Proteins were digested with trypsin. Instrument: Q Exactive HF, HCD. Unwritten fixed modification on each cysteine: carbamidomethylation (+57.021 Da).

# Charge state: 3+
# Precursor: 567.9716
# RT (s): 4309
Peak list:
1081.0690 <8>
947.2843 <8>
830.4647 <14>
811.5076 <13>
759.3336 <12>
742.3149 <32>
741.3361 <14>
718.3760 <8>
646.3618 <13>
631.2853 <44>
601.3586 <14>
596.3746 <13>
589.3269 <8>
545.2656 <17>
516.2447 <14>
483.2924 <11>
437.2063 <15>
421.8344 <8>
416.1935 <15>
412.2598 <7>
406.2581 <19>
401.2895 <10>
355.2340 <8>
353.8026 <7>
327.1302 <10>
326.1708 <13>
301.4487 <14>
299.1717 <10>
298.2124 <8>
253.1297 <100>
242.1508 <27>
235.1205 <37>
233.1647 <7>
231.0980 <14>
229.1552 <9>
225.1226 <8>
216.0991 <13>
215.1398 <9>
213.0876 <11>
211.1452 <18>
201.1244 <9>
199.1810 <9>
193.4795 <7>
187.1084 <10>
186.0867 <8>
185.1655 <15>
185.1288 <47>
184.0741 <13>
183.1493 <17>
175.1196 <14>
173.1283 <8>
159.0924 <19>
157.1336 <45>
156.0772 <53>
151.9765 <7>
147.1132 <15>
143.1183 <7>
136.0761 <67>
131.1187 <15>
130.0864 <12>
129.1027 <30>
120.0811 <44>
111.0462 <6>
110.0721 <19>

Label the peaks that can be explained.
156.08 [y1] | 253.13 [y2] | 416.19 [y3] | 631.29 [y5] | 759.33 [y6] | 185.13 [b2] | 298.21 [b3] | 483.29 [b5] | 596.37 [b6] | 235.12 [y2-H2O] | 741.34 [y6-H2O] | 742.31 [y6-NH3] | 157.13 [a2] | 186.09 [internal QG] | 216.10 [internal QS] | 242.15 [internal LQ] | 299.17 [internal LQG] | 355.23 [internal LLQ] | 110.07 [imm. H] | 136.08 [imm. Y]

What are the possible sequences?
ALLQGLYALQSQYPH - 99%

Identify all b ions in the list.
b2, b3, b5 and b6.

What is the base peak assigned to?
At m/z 253.1297: y2, corresponding to the last 2 residues (PH), charge 1+.

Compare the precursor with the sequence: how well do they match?
A theoretical m/z of 567.9701 puts the error at +2.6 ppm.